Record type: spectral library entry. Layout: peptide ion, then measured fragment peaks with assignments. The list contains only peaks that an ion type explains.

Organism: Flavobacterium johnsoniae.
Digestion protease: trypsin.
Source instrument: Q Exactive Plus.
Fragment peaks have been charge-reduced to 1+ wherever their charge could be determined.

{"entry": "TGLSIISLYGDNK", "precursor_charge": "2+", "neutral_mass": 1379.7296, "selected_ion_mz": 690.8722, "ms2": [[129.102,15,"y1-H2O"],[130.086,4,"y1-NH3"],[131.081,5,"a2"],[136.075,11,"Y immonium"],[147.113,6,"y1"],[159.076,24,"b2"],[173.128,12,"LS-CO internal"],[183.112,2,"LS-H2O internal"],[201.123,26,"LS internal"],[244.129,4,"y2-NH3"],[254.149,6,"b3-H2O"],[261.155,31,"y2"],[272.160,19,"b3"],[296.196,12,"LSI-H2O internal"],[314.206,4,"LSI internal"],[331.196,3,"a4"],[341.181,54,"b4-H2O"],[359.193,20,"b4"],[364.185,3,"SLY internal"],[371.227,3,"GLSI internal"],[376.182,6,"y3"],[433.203,42,"y4"],[444.281,7,"a5"],[450.160,4,"YGDN internal"],[454.265,18,"b5-H2O"],[472.274,10,"b5"],[579.241,5,"y5-NH3"],[596.266,43,"y5"],[709.350,23,"y6"],[779.357,5,"y7-NH3"],[796.382,86,"y7"],[891.449,10,"y8-H2O"],[909.466,100,"y8"],[1022.548,27,"y9"],[1109.579,59,"y10"]]}
Certainty: 0.99

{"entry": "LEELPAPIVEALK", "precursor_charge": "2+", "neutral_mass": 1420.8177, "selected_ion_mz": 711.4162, "ms2": [[147.112,4,"y1"],[169.096,3,"PA internal"],[215.138,29,"a2"],[243.134,56,"b2"],[259.090,4,"EE internal"],[372.175,62,"b3"],[385.243,3,"y7^2"],[457.266,3,"a4"],[460.271,4,"y4"],[485.260,5,"b4"],[769.481,24,"y7"],[937.570,100,"y9"],[1050.648,6,"y10"],[1179.705,3,"y11"]]}
Certainty: 0.99

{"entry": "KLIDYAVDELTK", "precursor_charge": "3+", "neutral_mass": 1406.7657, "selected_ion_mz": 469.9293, "ms2": [[129.102,24,"y1-H2O"],[130.086,6,"y1-NH3"],[136.076,67,"Y immonium"],[147.113,16,"y1"],[248.160,37,"y2"],[344.145,5,"VDE internal"],[355.270,5,"b3"],[358.157,7,"DEL internal"],[361.244,16,"y3"],[452.286,6,"b4-H2O"],[463.217,7,"IDYA internal"],[490.285,25,"y4"],[605.310,82,"y5"],[633.355,74,"b5"],[686.375,6,"b6-H2O"],[704.388,100,"b6"]]}
Certainty: 0.99